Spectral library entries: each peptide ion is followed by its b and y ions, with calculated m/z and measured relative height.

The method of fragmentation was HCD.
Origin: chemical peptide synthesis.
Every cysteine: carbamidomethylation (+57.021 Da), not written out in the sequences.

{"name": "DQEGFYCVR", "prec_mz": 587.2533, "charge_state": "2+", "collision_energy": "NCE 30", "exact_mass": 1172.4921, "data": [[175.119,21.0,"y1"],[244.093,62.0,"b2"],[274.187,9.0,"y2"],[373.135,10.0,"b3"],[430.157,4.0,"b4"],[434.218,27.0,"y3"],[597.281,53.0,"y4"],[744.350,23.0,"y5"],[801.371,100.0,"y6"],[930.414,96.0,"y7"]]}

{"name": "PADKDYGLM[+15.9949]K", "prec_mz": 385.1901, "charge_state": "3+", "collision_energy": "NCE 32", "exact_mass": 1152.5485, "data": [[147.113,69.0,"y1"],[169.097,45.1,"b2"],[206.613,4.2,"b4(2+)"],[264.127,60.5,"b5(2+)"],[284.124,56.3,"b3"],[294.148,100.0,"y2"],[314.162,4.2,"y5(2+)"],[345.658,9.9,"b6(2+)"],[374.169,5.6,"b7(2+)"],[407.232,23.9,"y3"],[430.711,2.8,"b8(2+)"],[435.723,32.4,"y7(2+)"],[464.254,94.4,"y4"],[493.237,21.1,"y8(2+)"],[527.246,28.2,"b5"],[528.755,23.9,"y9(2+)"],[627.317,46.5,"y5"],[690.309,2.8,"b6"],[742.344,47.9,"y6"],[747.331,21.1,"b7"],[860.415,11.3,"b8"],[870.439,8.5,"y7"],[985.466,2.8,"y8"]]}

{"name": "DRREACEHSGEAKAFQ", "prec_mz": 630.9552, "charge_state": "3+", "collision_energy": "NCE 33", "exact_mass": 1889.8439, "data": [[147.076,100.0,"y1"],[272.135,1.4,"b2"],[279.143,4.3,"b4(2+)"],[294.145,50.7,"y2"],[365.182,2.9,"y3"],[428.236,2.9,"b3"],[459.198,13.0,"b7(2+)"],[487.738,2.9,"y9(2+)"],[493.277,2.9,"y4"],[527.728,11.6,"b8(2+)"],[552.259,1.4,"y10(2+)"],[564.314,2.9,"y5"],[571.244,2.9,"b9(2+)"],[599.755,7.2,"b10(2+)"],[664.276,56.5,"b11(2+)"],[699.794,59.4,"b12(2+)"],[763.842,81.2,"b13(2+)"],[799.360,31.9,"b14(2+)"],[837.410,5.8,"y8"],[872.895,18.8,"b15(2+)"],[917.389,2.9,"b7"],[974.469,2.9,"y9"]]}

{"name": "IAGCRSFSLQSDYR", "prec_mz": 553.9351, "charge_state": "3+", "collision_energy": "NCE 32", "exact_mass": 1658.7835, "data": [[175.119,18.4,"y1"],[185.128,18.4,"b2"],[242.150,3.9,"b3"],[338.182,77.6,"y2"],[453.209,6.6,"y3"],[540.241,34.2,"y4"],[558.282,1.3,"b5"],[629.812,1.3,"y10(2+)"],[645.314,2.6,"b6"],[668.300,31.6,"y5"],[709.828,3.9,"y11(2+)"],[738.338,84.2,"y12(2+)"],[773.857,100.0,"y13(2+)"],[781.384,10.5,"y6"],[792.382,3.9,"b7"],[868.416,9.2,"y7"],[879.414,15.8,"b8"],[992.498,5.3,"b9"],[1015.484,1.3,"y8"],[1102.516,3.9,"y9"]]}

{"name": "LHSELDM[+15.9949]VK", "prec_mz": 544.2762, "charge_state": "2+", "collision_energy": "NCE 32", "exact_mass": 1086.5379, "data": [[147.113,12.0,"y1"],[246.181,4.0,"y2"],[251.150,100.0,"b2"],[338.182,7.0,"b3"],[393.217,9.0,"y3"],[421.689,2.0,"b7(2+)"],[467.225,3.0,"b4"],[487.734,81.0,"y8(2+)"],[508.244,5.0,"y4"],[580.309,2.0,"b5"],[621.328,7.0,"y5"],[695.336,5.0,"b6"],[750.370,10.0,"y6"],[837.402,75.0,"y7"],[842.371,4.0,"b7"],[941.440,2.0,"b8"],[974.461,2.0,"y8"]]}

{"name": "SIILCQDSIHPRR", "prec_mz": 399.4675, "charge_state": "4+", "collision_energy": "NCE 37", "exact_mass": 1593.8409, "data": [[175.119,100.0,"y1"],[201.123,65.0,"b2"],[214.640,8.0,"y3(2+)"],[283.169,20.0,"y4(2+)"],[314.207,34.0,"b3"],[339.712,6.0,"y5(2+)"],[383.228,67.0,"y6(2+)"],[427.292,6.0,"b4"],[428.273,30.0,"y3"],[440.741,23.0,"y7(2+)"],[504.770,10.0,"y8(2+)"],[565.332,6.0,"y4"],[584.786,18.0,"y9(2+)"],[641.328,9.0,"y10(2+)"]]}

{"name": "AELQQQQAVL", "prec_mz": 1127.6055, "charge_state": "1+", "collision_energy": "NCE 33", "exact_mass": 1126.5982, "data": [[201.087,100.0,"b2"],[314.171,83.9,"b3"],[442.230,69.3,"b4"],[570.288,62.9,"b5"],[698.347,59.7,"b6"],[826.405,33.9,"b7"],[897.442,37.1,"b8"]]}

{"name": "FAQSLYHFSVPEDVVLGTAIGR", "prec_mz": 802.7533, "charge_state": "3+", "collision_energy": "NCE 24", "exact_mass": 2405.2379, "data": [[175.119,2.0,"y1"],[219.113,2.0,"b2"],[232.140,6.0,"y2"],[345.224,8.0,"y3"],[347.171,3.0,"b3"],[393.745,2.0,"y8(2+)"],[416.262,8.0,"y4"],[517.309,15.0,"y5"],[541.259,5.0,"b9(2+)"],[547.287,2.0,"b5"],[574.331,100.0,"y6"],[590.793,1.0,"b10(2+)"],[613.841,46.0,"y12(2+)"],[639.319,1.0,"b11(2+)"],[663.375,1.0,"y13(2+)"],[687.415,60.0,"y7"],[703.841,2.0,"b12(2+)"],[710.351,1.0,"b6"],[761.354,26.0,"b13(2+)"],[786.483,32.0,"y8"],[810.888,29.0,"b14(2+)"],[847.410,2.0,"b7"],[860.422,12.0,"b15(2+)"],[885.552,5.0,"y9"],[916.965,3.0,"b16(2+)"],[930.486,2.0,"y17(2+)"],[945.475,2.0,"b17(2+)"],[994.478,2.0,"b8"],[1000.579,5.0,"y10"],[1030.544,3.0,"y19(2+)"],[1081.510,5.0,"b9"],[1094.573,1.0,"y20(2+)"],[1129.621,2.0,"y11"],[1180.579,40.0,"b10"],[1226.674,10.0,"y12"],[1406.674,1.0,"b12"],[1521.701,4.0,"b13"],[1620.769,3.0,"b14"],[1719.838,1.0,"b15"]]}

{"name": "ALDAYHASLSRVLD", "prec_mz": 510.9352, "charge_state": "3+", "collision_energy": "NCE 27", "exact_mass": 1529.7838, "data": [[134.045,6.0,"y1"],[185.128,13.0,"b2"],[247.129,3.0,"y2"],[300.155,3.0,"b3"],[499.275,16.0,"y9(2+)"],[502.298,1.0,"y4"],[580.807,6.0,"y10(2+)"],[589.330,4.0,"y5"],[616.325,9.0,"y11(2+)"],[673.839,100.0,"y12(2+)"],[702.414,2.0,"y6"],[730.381,12.0,"y13(2+)"],[789.446,10.0,"y7"],[860.484,11.0,"y8"],[997.543,2.0,"y9"]]}